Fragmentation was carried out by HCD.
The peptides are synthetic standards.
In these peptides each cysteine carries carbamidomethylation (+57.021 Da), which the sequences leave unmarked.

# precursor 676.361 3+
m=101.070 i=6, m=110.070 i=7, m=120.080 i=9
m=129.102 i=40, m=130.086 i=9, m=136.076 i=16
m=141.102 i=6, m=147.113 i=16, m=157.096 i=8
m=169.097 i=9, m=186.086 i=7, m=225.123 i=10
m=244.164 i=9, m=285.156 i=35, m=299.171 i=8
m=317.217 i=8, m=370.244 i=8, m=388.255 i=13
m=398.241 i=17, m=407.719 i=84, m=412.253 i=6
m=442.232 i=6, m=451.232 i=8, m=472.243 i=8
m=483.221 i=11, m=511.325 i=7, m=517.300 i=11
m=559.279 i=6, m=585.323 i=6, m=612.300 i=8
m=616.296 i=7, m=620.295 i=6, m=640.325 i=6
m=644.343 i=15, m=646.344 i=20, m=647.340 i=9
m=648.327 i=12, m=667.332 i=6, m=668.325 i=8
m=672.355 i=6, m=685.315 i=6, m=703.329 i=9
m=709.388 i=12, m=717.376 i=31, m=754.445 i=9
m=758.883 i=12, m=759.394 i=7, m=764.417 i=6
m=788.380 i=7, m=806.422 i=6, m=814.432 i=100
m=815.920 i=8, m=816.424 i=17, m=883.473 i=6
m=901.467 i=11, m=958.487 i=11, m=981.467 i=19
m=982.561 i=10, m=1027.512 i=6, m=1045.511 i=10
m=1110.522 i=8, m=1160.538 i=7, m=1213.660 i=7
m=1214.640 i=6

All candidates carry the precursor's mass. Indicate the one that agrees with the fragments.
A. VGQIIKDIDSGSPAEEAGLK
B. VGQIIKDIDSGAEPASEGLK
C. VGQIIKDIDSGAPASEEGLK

VGQIIKDIDSGSPAEEAGLK, labeled A.

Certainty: confident
Assigned peaks: {"immonium Q": 101.070, "a2": 129.102, "y1-NH3": 130.086, "int(PA-CO)": 141.102, "y1": 147.113, "b2": 157.096, "int(PA)": 169.097, "int(GQ)": 186.086, "b3": 285.156, "int(GQI)": 299.171, "y3": 317.217, "y4-H2O": 370.244, "y4": 388.255, "b4": 398.241, "y8++": 407.719, "int(GQII)": 412.253, "y9-H2O++": 442.232, "y9++": 451.232, "int(KDID)": 472.243, "b5": 511.325, "y5": 517.300, "y6": 646.344, "b13-NH3++": 647.340, "y7": 717.376, "b7": 754.445, "y15++": 758.883, "y16-H2O++": 806.422, "y8": 814.432, "y9": 901.467, "y10": 958.487, "b9": 982.561, "y11-H2O": 1027.512, "y11": 1045.511, "y12": 1160.538, "b12": 1213.660}